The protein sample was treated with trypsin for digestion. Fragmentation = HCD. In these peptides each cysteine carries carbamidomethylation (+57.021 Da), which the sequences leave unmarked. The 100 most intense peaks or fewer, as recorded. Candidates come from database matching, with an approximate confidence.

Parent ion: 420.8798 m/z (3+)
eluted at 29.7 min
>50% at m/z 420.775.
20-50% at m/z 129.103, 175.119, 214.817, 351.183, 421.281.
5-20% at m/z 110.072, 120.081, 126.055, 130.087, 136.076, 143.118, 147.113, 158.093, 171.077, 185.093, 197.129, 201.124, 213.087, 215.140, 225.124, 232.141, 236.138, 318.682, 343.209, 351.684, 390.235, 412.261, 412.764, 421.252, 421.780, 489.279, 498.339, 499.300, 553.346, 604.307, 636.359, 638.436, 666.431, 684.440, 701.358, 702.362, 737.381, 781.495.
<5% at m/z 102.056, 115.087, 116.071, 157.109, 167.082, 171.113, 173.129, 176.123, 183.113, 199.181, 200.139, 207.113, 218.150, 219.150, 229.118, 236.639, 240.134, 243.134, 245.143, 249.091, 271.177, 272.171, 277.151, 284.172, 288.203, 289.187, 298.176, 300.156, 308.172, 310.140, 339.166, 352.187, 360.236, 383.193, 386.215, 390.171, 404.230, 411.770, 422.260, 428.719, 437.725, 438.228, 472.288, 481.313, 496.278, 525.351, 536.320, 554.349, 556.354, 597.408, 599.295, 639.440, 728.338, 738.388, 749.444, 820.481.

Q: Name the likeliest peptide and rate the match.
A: M(ox)EIGLPDEKGR
Conf.: 0.99

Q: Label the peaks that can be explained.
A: immonium E 102.06; y1-H2O 157.11; y1-NH3 158.09; y1 175.12; y1 isotope 176.12; b2-CH4SO 213.09; y2 232.14; y4-H2O++ 236.14; y4-H2O++ isotope 236.64; y4++ 245.14; a2 249.09; int(EIG) 300.16; y3-NH3 343.21; y6++ 351.18; y6++ isotope 351.68; y6++ 2nd isotope 352.19; y3 360.24; b4-CH4SO 383.19; b3 390.17; y4 489.28; b5-CH4SO 496.28; y5 604.31; y6 701.36; y6 isotope 702.36

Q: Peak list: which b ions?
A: b3.

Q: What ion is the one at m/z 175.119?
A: The ion observed at m/z 175.119 is y1. It represents the last residue (R), charge 1+.

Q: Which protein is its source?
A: Vesicle-fusing ATPase (NSF, P46459, Homo sapiens), residues 393 to 403; it is shared, with other genes numbering 1.